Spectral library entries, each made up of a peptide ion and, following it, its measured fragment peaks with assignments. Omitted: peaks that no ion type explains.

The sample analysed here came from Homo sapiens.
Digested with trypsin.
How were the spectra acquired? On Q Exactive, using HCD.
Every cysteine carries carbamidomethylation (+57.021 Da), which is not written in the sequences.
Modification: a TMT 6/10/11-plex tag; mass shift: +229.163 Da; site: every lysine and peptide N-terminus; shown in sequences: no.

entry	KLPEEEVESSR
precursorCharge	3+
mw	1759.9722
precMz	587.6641
158.092(11) "y1-17"
175.119(23) "y1"
230.170(100) "intact tag"
294.217(33) "b1^2+"
349.183(25) "y3"
350.759(20) "b2^2+"
463.808(17) "b4^2+"
478.227(8) "y4"
485.188(9) "PEEE internal"
528.329(16) "b5^2+"
577.294(20) "y5"
581.663(8) "p-18^3+"
581.997(11) "p-18^3+ isotope"
592.849(46) "b6^2+"
706.340(10) "y6"
706.905(21) "b8^2+"
741.419(6) "b9-18^2+"
750.426(10) "b9^2+"
835.379(15) "y7"
964.426(9) "y8"
1061.473(46) "y9"
1174.565(10) "y10"
//
Match confidence: 99%

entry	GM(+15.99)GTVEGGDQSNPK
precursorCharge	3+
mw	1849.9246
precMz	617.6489
230.077(3) "GGD internal"
230.170(38) "intact tag"
237.167(15) "y2^2+"
376.276(25) "y1"
434.227(2) "b2"
473.328(100) "y2"
528.297(13) "b4-64"
564.300(2) "a4"
574.284(9) "b4-18"
587.371(9) "y3"
592.296(19) "b4"
627.366(13) "b5-64"
663.371(7) "a5"
673.352(2) "b5-18"
674.403(9) "y4"
691.363(15) "b5"
756.409(11) "b6-64"
820.407(11) "b6"
870.452(3) "b8-64"
877.434(4) "b7"
985.476(10) "b9-64"
//
Match confidence: 99%

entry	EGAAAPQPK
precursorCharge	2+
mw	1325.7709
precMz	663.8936
230.170(51) "intact tag"
331.218(6) "a1"
359.212(17) "b1"
416.235(5) "b2"
473.329(100) "y2"
487.272(26) "b3"
530.316(4) "a4"
558.308(43) "b4"
601.351(13) "a5"
629.346(35) "b5"
698.442(28) "y4"
726.393(4) "b6"
769.477(6) "y5"
840.509(5) "y6"
854.457(18) "b7"
//
Match confidence: 99%